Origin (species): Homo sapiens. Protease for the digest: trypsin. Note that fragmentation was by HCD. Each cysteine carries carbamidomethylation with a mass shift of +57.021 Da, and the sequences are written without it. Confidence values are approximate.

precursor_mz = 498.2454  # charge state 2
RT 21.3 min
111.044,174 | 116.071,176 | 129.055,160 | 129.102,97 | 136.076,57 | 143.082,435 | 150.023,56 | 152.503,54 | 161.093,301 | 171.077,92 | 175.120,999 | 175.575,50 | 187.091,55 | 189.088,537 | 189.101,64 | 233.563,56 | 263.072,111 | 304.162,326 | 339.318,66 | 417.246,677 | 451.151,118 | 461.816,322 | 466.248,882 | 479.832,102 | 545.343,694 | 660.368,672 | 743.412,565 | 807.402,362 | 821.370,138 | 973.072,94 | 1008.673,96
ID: STM[Oxidation]DKLER
Conf.: 99%
Modified residues: oxidation on M3
Precursor mass error: +0.9 ppm
Bonds covered: 6 of 7
Taxon: Homo sapiens
Observed mass: 994.476 Da
Peak labels: 161.09 (a_2), 171.08 (b_2-H2O), 175.12 (y_1), 189.09 (b_2), 263.07 (M[Oxidation]D internal), 304.16 (y_2), 417.25 (y_3), 451.15 (b_4), 466.25 (parent-CH4SO 2+), 545.34 (y_4), 660.37 (y_5), 807.40 (y_6), 821.37 (b_7)